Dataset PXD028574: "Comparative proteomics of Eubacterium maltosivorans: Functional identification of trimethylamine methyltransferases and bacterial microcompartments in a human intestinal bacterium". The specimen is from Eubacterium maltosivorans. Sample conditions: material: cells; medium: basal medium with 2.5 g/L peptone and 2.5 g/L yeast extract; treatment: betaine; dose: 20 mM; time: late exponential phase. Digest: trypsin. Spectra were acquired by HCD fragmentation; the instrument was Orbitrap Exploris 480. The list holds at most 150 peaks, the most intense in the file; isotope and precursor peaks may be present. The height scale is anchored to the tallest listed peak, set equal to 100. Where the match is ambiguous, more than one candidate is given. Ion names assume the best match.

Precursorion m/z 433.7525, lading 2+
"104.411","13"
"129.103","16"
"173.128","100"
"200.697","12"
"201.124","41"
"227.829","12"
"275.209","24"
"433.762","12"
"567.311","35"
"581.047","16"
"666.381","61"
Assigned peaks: y1-H2O (129.103), a2 (173.128), b2 (201.124), y2 (275.209), y4 (567.311), y5 (666.381)
Candidate peptides: {"SLVYEKK": 0.98}
Modifications: none | Molecular formula: C40H67N9O12 | Monoisotopic mass: 865.4909 Da | Explained intensity: 81% | Cleavages seen: 3 of 6 | Protein: Type I-B CRISPR-associated protein Cas8b/Csh1 (CPZ25_013985, A0A4P9CAB0) | Protein's organism: Eubacterium maltosivorans | Residues the ladder does not order: S1-L2, Y4-E5